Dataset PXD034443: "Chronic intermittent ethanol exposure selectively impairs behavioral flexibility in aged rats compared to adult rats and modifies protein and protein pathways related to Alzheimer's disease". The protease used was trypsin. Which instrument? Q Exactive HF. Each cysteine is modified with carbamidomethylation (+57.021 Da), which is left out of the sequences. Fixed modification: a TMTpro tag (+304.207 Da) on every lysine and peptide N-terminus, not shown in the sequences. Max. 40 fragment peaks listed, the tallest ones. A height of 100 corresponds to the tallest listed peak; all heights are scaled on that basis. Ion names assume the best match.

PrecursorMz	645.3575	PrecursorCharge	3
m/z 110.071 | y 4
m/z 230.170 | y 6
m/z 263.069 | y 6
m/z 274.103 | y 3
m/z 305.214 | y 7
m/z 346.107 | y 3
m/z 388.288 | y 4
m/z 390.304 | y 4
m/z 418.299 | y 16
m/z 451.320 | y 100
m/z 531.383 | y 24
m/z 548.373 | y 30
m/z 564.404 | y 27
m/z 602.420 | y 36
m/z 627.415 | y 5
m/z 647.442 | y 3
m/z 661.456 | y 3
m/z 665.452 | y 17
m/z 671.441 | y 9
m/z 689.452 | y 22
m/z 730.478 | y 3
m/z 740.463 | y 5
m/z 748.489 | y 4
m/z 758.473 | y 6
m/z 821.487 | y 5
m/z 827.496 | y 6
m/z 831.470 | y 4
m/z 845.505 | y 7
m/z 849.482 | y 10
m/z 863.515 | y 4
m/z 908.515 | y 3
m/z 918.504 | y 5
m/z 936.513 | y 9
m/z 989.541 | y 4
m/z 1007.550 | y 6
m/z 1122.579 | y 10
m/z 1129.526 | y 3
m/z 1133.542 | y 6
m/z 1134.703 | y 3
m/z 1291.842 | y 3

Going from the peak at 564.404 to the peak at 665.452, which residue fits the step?
The spacing of 101.048 matches threonine (T), whose residue mass is 101.048.

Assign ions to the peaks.
- y1+ +K, 451.320
- y2+ +I, 564.404
- y3+ +T, 665.452
- b1+ +L, 418.299
- b2+ +L, 531.383
- b3+ +A, 602.420
- b4+ +S, 689.452
- b5+ +C, 849.482
- b6+ +S, 936.513
- b7+ +A, 1007.550
- b8+ +D, 1122.579
- y3-H2O+, 647.442
- y4-CH4SO+, 748.489
- y5-CH4SO+, 863.515
- b4-H2O+, 671.441
- b5-H2O+, 831.470
- b6-H2O+, 918.504
- b7-H2O+, 989.541
- a1+, 390.304
- a4+, 661.456
- a5+, 821.487
- a6+, 908.515
- int(DM(+15.99)), 263.069
- int(SAD), 274.103
- tag ion, 305.214

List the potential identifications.
LLASCSADM(+15.99)TIK
Match probability: 0.99

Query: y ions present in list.
y1, y2 and y3.

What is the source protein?
Platelet-activating factor acetylhydrolase IB subunit alpha (Pafah1b1, P63004), residues 164 to 175.